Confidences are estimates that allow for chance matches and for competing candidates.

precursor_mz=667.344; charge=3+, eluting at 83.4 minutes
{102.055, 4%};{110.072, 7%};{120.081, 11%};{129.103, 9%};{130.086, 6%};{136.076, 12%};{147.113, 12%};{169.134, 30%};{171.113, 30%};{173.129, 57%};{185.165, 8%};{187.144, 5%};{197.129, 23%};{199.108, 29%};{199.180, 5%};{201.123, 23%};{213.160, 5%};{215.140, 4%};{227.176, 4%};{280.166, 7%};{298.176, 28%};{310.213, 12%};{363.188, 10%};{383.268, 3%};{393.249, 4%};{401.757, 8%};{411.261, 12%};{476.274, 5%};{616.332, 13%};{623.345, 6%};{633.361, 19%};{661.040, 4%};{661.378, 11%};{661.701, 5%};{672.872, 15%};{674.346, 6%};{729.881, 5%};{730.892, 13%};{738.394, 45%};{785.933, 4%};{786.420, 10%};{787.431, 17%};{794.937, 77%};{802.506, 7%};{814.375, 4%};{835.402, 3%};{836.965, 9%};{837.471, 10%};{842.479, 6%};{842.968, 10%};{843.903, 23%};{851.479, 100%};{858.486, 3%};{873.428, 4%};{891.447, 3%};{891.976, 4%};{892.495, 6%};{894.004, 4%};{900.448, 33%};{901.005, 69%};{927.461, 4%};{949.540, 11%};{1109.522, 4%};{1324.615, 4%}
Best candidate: SLLGLRQDEDSYFLSEK - moderate, 80%
Observed mass: 1999.010 Da
Fragment ions:
102.055 imm. E
120.081 imm. F
129.103 y1-H2O
130.086 y1-NH3
136.076 imm. Y
147.113 y1
173.129 a2
201.123 b2
363.188 y3
476.274 y4
623.345 y5
835.402 y14-NH3 2+
843.903 y14 2+
873.428 y7
891.447 y15-H2O 2+
900.448 y15 2+
927.461 b16 2+

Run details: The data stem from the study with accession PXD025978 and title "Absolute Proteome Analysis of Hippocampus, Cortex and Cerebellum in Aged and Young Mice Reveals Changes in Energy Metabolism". Sample organism: Mus musculus. Sample details: strain: C57BL/10J; extract: SDS lysate, MED FASP LysC and trypsin digest. The enzyme used for digestion was trypsin. Instrument = Q Exactive HF; fragmentation = HCD.